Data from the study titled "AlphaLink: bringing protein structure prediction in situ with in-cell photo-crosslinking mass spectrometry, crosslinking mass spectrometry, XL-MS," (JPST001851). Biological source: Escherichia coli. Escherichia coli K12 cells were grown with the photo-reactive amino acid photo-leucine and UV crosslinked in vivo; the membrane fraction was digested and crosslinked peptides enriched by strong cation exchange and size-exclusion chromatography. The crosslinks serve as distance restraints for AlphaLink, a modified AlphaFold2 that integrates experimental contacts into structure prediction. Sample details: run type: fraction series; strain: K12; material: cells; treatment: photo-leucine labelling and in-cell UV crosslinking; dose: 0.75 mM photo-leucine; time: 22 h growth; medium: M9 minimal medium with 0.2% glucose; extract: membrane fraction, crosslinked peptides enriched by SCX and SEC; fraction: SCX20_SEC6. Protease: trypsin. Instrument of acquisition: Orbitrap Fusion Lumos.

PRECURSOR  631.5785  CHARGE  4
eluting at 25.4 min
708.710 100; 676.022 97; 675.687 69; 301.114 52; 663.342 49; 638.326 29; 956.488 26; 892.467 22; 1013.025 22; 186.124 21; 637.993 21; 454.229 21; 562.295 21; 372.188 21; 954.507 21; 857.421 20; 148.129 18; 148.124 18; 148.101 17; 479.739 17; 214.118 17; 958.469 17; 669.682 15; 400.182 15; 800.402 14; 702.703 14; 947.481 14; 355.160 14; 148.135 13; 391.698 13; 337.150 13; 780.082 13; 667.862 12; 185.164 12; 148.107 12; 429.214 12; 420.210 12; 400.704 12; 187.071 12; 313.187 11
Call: ADNVVLENGGRLDVLTGHTATNTR (90%)
Modified residues: none; Molecular formula: C104H175N35O38; Error: +0.5 ppm; Cleavages seen: 10 of 23; Protein match: Antigen 43 (flu, P39180); Protein's organism: Escherichia coli; Residues the ladder does not order: A1-D2, E7-L15, A20-R24
Interpreted peaks:
* 562.295 = y5
* 663.342 = y6 +T
* 800.402 = y7 +H
* 400.704 = y7 2+
* 857.421 = y8 +G
* 429.214 = y8 2+
* 958.469 = y9 +T
* 479.739 = y9 2+
* 956.488 = y18 2+
* 637.993 = y18 3+
* 1013.025 = y19 2+ +L
* 675.687 = y19 3+
* 708.710 = y20 3+ +V
* 187.071 = b2 +AD
* 301.114 = b3 +N
* 400.182 = b4 +V
* 391.698 = y7-H2O 2+
* 420.210 = y8-H2O 2+
* 947.481 = y18-H2O 2+
* 372.188 = a4
* 186.124 = internal NV-CO
* 214.118 = internal NV
* 313.187 = internal NVV
* 638.326 = y18 3+ 13C
* 676.022 = y19 3+ 13C